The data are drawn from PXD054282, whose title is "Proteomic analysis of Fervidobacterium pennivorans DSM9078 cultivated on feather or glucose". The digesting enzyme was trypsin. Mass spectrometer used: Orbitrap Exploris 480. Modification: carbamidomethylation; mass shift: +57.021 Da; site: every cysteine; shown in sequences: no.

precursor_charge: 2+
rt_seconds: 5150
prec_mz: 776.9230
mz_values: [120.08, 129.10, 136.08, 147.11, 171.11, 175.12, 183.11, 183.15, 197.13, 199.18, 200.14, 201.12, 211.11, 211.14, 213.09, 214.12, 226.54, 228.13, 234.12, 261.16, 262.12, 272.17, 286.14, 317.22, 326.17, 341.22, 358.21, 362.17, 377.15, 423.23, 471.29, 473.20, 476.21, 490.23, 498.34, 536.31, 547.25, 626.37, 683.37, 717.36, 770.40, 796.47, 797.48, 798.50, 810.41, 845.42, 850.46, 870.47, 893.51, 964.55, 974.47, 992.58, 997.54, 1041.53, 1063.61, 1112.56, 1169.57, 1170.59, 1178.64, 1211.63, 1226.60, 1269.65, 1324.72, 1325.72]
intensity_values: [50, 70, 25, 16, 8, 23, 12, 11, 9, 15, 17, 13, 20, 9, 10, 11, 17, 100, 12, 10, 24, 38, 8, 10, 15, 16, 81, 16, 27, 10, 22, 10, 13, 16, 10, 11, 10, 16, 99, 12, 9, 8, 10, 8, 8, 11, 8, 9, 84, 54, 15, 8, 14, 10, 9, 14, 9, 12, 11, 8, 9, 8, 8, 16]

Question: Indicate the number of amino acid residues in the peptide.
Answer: Peptide length = 15 residues.

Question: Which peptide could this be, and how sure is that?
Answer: INFDVAPIPDLPGGK
Posterior probability: 99%

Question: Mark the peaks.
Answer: 120.08 [immonium F], 129.10 [y1-H2O+], 147.11 [y1+], 171.11 [internal VA], 183.15 [internal PI-CO], 200.14 [a2+], 211.11 [b2-NH3+], 211.14 [internal PI], 213.09 [internal PD], 228.13 [b2+], 234.12 [internal NF-CO], 261.16 [y3+], 262.12 [internal NF], 286.14 [internal DVA], 326.17 [internal IPD], 358.21 [y4+], 362.17 [internal FDV], 377.15 [internal NFD], 423.23 [internal PIPD], 471.29 [y5+], 473.20 [b4-NH3+], 476.21 [internal NFDV], 490.23 [b4+], 536.31 [internal PIPDL], 683.37 [y7+], 870.47 [b8+], 893.51 [y9+], 964.55 [y10+], 1063.61 [y11+], 1178.64 [y12+], 1325.72 [y13+]